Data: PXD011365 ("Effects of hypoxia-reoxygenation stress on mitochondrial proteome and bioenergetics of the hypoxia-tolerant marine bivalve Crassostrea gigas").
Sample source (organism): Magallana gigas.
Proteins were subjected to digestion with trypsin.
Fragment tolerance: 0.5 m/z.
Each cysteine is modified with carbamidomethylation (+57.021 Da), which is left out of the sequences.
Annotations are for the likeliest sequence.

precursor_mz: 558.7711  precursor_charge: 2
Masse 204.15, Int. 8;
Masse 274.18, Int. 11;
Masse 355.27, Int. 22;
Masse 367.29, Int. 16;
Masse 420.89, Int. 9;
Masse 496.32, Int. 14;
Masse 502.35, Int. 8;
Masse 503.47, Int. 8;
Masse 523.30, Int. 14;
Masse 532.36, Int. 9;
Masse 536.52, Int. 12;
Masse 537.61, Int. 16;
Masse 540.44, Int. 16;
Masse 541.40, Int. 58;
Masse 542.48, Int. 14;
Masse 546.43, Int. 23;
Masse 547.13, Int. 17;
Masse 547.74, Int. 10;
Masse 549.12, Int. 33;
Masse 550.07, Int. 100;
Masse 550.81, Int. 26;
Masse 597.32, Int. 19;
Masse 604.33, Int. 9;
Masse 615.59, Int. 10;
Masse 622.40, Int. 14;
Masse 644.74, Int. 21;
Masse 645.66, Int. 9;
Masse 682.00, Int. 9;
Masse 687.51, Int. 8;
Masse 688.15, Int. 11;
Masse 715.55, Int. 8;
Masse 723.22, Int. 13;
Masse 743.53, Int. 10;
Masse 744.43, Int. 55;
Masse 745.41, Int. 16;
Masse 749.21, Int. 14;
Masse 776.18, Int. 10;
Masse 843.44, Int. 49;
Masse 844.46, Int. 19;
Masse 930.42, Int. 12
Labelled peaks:
204.15 y2+
274.18 b2+
355.27 b3-H2O+
367.29 y3+
496.32 y4+
502.35 b4-H2O+
550.07 parent-H2O++
597.32 y5+
744.43 y6+
745.41 y6+ iso1
843.44 y7+
844.46 y7+ iso1
930.42 y8+
Proposed sequence: WSVFTEYGK (confidence 0.99)
Formula: C54H73N11O15
Matched intensity: 46%